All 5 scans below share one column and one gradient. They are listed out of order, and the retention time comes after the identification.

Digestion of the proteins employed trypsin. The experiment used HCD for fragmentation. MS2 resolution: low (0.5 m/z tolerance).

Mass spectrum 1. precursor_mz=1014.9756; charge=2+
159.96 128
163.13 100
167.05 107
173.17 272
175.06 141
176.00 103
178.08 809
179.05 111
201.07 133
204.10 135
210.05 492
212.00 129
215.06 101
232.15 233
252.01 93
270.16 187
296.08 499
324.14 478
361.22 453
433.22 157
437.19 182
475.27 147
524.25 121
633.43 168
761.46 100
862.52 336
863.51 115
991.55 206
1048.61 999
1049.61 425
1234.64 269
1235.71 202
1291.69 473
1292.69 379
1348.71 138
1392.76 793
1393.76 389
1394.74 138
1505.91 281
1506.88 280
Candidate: TVC[Carbamidomethyl]YITGWGETQGTSGVGR
Conf.: confident
Could also be: -
Assignments:
a2: 173.17
y1: 175.06
b2: 201.07
y2: 232.15
b3: 361.22
y5: 475.27
b4: 524.25
y7: 633.43
y8: 761.46
y9: 862.52
y9 M+1: 863.51
y10: 991.55
y11: 1048.61
y11 M+1: 1049.61
y12: 1234.64
y12 M+1: 1235.71
y13: 1291.69
y13 M+1: 1292.69
y14: 1392.76
y14 M+1: 1393.76
y15: 1505.91
y15 M+1: 1506.88
RT: 61.9 min

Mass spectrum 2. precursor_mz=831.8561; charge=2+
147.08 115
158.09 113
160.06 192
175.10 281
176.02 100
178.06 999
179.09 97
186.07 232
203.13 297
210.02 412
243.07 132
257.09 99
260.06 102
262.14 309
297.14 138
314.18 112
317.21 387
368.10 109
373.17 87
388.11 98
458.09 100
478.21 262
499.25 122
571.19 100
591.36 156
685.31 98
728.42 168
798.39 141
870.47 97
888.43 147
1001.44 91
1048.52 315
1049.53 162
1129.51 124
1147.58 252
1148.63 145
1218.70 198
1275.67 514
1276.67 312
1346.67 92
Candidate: MANAGAVC[Carbamidomethyl]C[Carbamidomethyl]HLSEDK
Conf.: confident
Could also be: -
Assignments:
y1: 147.08
a2: 175.10
b2: 203.13
y2: 262.14
b3: 317.21
y3-H2O: 373.17
b4: 388.11
y4: 478.21
b6-NH3: 499.25
y5: 591.36
y6: 728.42
y7-H2O: 870.47
y7: 888.43
y8: 1048.52
y8 M+1: 1049.53
y9-H2O: 1129.51
y9: 1147.58
y9 M+1: 1148.63
y10: 1218.70
y11: 1275.67
y11 M+1: 1276.67
y12: 1346.67
RT: 32.8 min

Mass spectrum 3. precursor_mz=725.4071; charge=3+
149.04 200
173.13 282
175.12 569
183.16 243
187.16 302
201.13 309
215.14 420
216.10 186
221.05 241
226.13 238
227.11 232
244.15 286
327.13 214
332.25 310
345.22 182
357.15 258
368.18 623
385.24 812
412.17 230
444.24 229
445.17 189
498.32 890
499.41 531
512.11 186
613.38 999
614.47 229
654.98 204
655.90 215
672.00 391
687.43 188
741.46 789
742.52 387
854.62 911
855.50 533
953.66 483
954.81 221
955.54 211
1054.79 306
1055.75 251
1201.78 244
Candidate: VTNETLTLTFTVLQDIPIR
Conf.: confident
Could also be: -
Assignments:
a2: 173.13
y1: 175.12
b2-H2O: 183.16
b2: 201.13
y3: 385.24
b4: 444.24
y4: 498.32
y5: 613.38
y5 M+1: 614.47
y6: 741.46
y6 M+1: 742.52
y7: 854.62
y7 M+1: 855.50
y8: 953.66
y8 M+1: 954.81
b9-H2O: 955.54
y9: 1054.79
y9 M+1: 1055.75
y10: 1201.78
RT: 106.4 min

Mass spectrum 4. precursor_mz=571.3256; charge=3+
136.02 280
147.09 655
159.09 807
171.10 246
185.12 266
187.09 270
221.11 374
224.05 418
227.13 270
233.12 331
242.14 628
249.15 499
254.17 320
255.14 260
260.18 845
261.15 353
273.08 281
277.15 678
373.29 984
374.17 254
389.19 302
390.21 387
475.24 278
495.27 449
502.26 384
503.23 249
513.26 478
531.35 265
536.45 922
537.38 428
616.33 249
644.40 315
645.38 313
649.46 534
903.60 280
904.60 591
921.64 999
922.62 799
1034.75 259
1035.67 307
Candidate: SAIGTTFLGNTIYLLK
Conf.: confident
Could also be: -
Assignments:
imm Y: 136.02
y1: 147.09
b2: 159.09
y3^2: 187.09
y2-H2O: 242.14
b3-H2O: 254.17
y2: 260.18
y3: 373.29
y3 M+1: 374.17
b6-H2O: 513.26
b6: 531.35
y4: 536.45
y4 M+1: 537.38
y5: 649.46
y8-H2O: 903.60
y8: 921.64
y9: 1034.75
RT: 94.4 min

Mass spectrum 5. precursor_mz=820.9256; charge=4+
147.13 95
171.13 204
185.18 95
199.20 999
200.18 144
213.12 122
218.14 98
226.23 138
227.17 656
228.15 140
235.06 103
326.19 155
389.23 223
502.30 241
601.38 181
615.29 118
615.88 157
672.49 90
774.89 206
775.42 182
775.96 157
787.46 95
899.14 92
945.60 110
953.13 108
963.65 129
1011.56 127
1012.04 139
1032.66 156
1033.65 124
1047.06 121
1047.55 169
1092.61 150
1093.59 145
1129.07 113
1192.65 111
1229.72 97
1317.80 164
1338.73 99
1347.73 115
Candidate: LLVVYPWTQRFFEHFGDLSSADAVLGNAK
Conf.: confident
Could also be: -
Assignments:
y1: 147.13
a2: 199.20
y2: 218.14
b2: 227.17
b3: 326.19
y4: 389.23
y5: 502.30
y6: 601.38
y7: 672.49
y8: 787.46
y10: 945.60
y25^3: 953.13
y11: 1032.66
y11 M+1: 1033.65
y14: 1317.80
RT: 100.7 min